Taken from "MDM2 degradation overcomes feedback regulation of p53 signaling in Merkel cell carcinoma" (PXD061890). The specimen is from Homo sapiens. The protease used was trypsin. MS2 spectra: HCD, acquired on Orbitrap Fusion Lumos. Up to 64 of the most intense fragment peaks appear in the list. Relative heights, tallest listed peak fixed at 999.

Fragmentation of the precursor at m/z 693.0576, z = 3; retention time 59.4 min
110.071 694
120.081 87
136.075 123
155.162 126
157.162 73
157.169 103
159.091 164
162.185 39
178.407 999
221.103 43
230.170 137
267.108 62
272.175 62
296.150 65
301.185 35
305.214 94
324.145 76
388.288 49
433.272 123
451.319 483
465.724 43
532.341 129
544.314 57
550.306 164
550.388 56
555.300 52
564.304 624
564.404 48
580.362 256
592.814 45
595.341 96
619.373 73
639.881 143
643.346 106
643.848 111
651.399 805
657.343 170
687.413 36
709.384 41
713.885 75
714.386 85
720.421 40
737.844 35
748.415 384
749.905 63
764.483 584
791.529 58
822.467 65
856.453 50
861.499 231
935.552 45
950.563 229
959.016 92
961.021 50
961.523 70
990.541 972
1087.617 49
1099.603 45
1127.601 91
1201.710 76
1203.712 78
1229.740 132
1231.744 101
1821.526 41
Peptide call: (+304.21)-QVSELEHWIAEK(+304.21), almost certain, 99%
Modified residues: a TMTpro tag on the N-terminus and a TMTpro tag on K12; Theoretical neutral mass: 2076.1501 Da; Matched intensity: 64%; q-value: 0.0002; Protein match: Spectrin beta chain, non-erythrocytic 4 (SPTBN4, Q9H254); Order taken from the database: none
Peak assignments: 451.319 (y1); 580.362 (y2); 651.399 (y3); 764.483 (y4); 950.563 (y5); 1087.617 (y6); 544.314 (y6^2); 433.272 (b1); 532.341 (b2); 619.373 (b3); 748.415 (b4); 861.499 (b5); 990.541 (b6); 1127.601 (b7); 564.304 (b7^2); 657.343 (b8^2); 713.885 (b9^2); 555.300 (b7-H2O^2); 720.421 (a4); 1099.603 (a7); 267.108 (internal EH); 296.150 (internal HW-CO); 324.145 (internal HW); 110.071 (imm(H)); 159.091 (imm(W)); 305.214 (tag ion); 714.386 (b9^2 M+1)